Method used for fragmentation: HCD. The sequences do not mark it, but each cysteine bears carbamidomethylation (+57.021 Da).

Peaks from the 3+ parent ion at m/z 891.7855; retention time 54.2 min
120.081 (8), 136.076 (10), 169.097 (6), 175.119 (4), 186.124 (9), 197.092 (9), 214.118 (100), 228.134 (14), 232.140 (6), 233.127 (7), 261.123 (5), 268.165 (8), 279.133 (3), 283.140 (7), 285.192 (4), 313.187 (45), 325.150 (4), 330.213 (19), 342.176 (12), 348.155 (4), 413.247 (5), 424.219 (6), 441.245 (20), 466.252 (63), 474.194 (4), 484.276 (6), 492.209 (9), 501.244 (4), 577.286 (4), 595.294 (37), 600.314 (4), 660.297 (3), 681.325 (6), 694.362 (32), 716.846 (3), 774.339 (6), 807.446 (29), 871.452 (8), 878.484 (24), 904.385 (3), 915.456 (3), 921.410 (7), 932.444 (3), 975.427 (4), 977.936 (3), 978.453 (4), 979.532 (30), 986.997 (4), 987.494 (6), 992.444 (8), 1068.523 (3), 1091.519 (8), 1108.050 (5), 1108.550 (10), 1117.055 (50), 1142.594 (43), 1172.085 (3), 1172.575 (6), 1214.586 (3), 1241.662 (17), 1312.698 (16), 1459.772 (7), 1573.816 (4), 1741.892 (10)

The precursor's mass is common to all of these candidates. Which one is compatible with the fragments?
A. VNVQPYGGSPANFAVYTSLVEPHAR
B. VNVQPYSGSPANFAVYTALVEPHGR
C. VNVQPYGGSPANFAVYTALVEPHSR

B. In terms of matched b and y ions, the counts are 8 for A, 23 for B and 7 for C.

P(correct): 99%
What each peak is: [(214.118, "b2"), (466.252, "y4"), (1117.055, "y21 2+"), (313.187, "b3"), (1142.594, "y10"), (595.294, "y5"), (694.362, "y6"), (979.532, "y9"), (807.446, "y7"), (878.484, "y8"), (441.245, "b4"), (1241.662, "y11"), (1312.698, "y12"), (228.134, "internal-VQ"), (342.176, "internal-NVQ"), (136.076, "immonium Y"), (1108.550, "y21-NH3 2+"), (1741.892, "y16"), (197.092, "b2-NH3"), (492.209, "internal-PYSGS"), (186.124, "a2"), (871.452, "y16 2+"), (120.081, "immonium F"), (1459.772, "y13"), (283.140, "internal-PAN"), (233.127, "internal-PY-CO"), (987.494, "y19 2+ isotope"), (1172.575, "y22-NH3 2+"), (424.219, "b4-NH3"), (232.140, "y2"), (169.097, "internal-PA"), (261.123, "internal-PY"), (1108.050, "y21-H2O 2+"), (600.314, "internal-PANFAV"), (986.997, "y19 2+"), (348.155, "internal-PYS"), (1573.816, "y14"), (577.286, "y5-H2O"), (501.244, "internal-PANFA"), (175.119, "y1"), (285.192, "a3"), (1172.085, "y22-H2O 2+"), (932.444, "b9"), (1214.586, "b12"), (1068.523, "y20 2+")]